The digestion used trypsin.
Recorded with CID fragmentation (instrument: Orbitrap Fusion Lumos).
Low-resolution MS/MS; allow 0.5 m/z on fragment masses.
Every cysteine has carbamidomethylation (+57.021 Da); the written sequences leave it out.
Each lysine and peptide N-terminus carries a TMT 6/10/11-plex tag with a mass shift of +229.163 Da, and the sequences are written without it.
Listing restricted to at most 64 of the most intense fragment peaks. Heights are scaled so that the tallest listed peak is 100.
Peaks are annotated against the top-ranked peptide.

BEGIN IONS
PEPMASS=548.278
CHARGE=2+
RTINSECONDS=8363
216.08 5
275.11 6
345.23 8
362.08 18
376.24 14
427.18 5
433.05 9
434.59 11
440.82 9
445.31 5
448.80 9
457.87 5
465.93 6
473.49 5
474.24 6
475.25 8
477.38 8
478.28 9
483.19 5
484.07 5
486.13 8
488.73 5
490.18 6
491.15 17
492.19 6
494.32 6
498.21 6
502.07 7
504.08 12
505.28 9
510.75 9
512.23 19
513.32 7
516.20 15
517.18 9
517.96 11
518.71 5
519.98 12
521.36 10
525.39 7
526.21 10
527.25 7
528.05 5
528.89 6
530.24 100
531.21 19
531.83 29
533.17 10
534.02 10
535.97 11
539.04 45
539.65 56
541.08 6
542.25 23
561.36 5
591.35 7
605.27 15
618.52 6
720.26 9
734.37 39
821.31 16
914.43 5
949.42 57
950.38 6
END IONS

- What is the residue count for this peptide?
  The peptide has 7 residues.

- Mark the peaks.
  {"y(2)": 275.11, "b(1)": 345.23, "y(3)": 362.08, "y(4)": 491.15, "b(2)": 492.19, "prec-H2O++": 539.65, "b(3)": 605.27, "b(4)": 734.37, "b(5)": 821.31, "b(6)": 949.42, "b(6) iso1": 950.38}

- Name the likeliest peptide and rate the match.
  DFLESQQ (0.98)

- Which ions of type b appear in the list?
  b1, b2, b3, b4, b5 and b6.

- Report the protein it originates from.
  Cochlin (Coch, A0ABK0LJ20), residues 569 to 575.